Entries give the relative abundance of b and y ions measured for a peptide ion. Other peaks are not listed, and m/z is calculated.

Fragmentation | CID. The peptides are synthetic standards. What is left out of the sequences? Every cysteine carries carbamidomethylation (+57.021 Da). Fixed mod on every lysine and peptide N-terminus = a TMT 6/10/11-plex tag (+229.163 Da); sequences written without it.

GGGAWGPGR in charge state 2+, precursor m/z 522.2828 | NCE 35
175.1190(0.21) (y1),
232.1404(0.04) (y2),
286.6506(0.01) (y5 2+),
287.1917(0.07) (b1),
322.1692(0.02) (y6 2+),
329.1932(0.11) (y3),
344.2131(0.05) (b2),
350.6799(0.05) (y7 2+),
379.1906(0.02) (y8 2+),
386.2146(0.19) (y4),
401.2346(0.17) (b3),
472.2717(0.67) (b4),
572.2939(0.18) (y5),
643.3311(0.08) (y6),
658.3510(0.76) (b5),
700.3525(0.06) (y7),
715.3725(1.00) (b6),
757.3740(0.13) (y8),
812.4252(0.05) (b7),
869.4467(0.29) (b8)

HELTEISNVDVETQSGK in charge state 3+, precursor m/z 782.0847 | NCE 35
248.6395(0.01) (b2 2+),
376.2757(0.04) (y1),
433.2972(0.13) (y2),
439.7427(0.02) (y6 2+),
476.7687(0.02) (b6 2+),
489.2769(0.01) (y7 2+),
520.3292(0.18) (y3),
577.3062(0.02) (b8 2+),
609.3558(0.01) (b3),
626.8404(0.11) (b9 2+),
648.3878(0.08) (y4),
653.3460(0.01) (y10 2+),
684.3538(0.11) (b10 2+),
733.8881(0.18) (b11 2+),
749.4355(1.00) (y5),
753.4041(0.04) (y12 2+),
798.4094(0.09) (b12 2+),
839.4460(0.04) (b5),
848.9332(0.06) (b13 2+),
878.4781(0.07) (y6),
912.9625(0.19) (b14 2+),
956.4785(0.20) (b15 2+),
977.5465(0.05) (y7),
984.9893(0.03) (b16 2+),
1092.5735(0.05) (y8),
1252.6735(0.02) (b9),
1367.7004(0.02) (b10)

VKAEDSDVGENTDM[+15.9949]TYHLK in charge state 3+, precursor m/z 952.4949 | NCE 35
376.2757(0.53) (y1),
443.7917(0.11) (b4 2+),
489.3598(0.47) (y2),
501.3052(0.32) (b5 2+),
519.2862(0.11) (y6 2+),
544.8212(0.05) (b6 2+),
576.7997(0.05) (y7 2+),
602.3347(0.53) (b7 2+),
626.4187(0.47) (y3),
627.3235(0.26) (y8 2+),
651.8689(0.11) (b8 2+),
684.3450(0.16) (y9 2+),
686.4965(0.11) (b2),
744.9009(0.32) (b10 2+),
748.8663(0.11) (y10 2+),
757.5336(0.11) (b3),
777.3770(0.21) (y11 2+),
789.4821(0.26) (y4),
801.9224(0.37) (b11 2+),
826.9112(0.16) (y12 2+),
852.4462(0.21) (b12 2+),
884.4247(0.05) (y13 2+),
886.5762(0.16) (b4),
890.5297(0.32) (y5),
909.9597(1.00) (b13 2+),
927.9407(0.21) (y14 2+),
983.4774(0.16) (b14 2+),
985.4542(0.05) (y15 2+),
1001.6031(0.53) (b5),
1034.0012(0.05) (b15 2+),
1037.5651(0.21) (y6),
1085.4940(0.05) (y17 2+),
1088.6353(0.16) (b6),
1115.5330(0.26) (b16 2+),
1152.5920(0.21) (y7),
1203.6621(0.47) (b7),
1240.6044(0.37) (b18 2+),
1253.6398(0.05) (y8),
1264.1229(0.11) (y18 2+),
1302.7306(0.21) (b8),
1367.6826(0.05) (y9),
1488.7946(0.11) (b10),
1553.7467(0.05) (y11),
1652.8152(0.05) (y12),
1818.9121(0.11) (b13)

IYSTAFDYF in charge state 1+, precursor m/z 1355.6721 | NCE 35
506.3176(0.06) (b2),
593.3496(0.06) (b3),
694.3973(0.10) (b4),
765.4344(0.18) (b5),
912.5028(0.16) (b6),
1013.4251(0.02) (y8),
1027.5298(1.00) (b7),
1190.5931(0.78) (b8)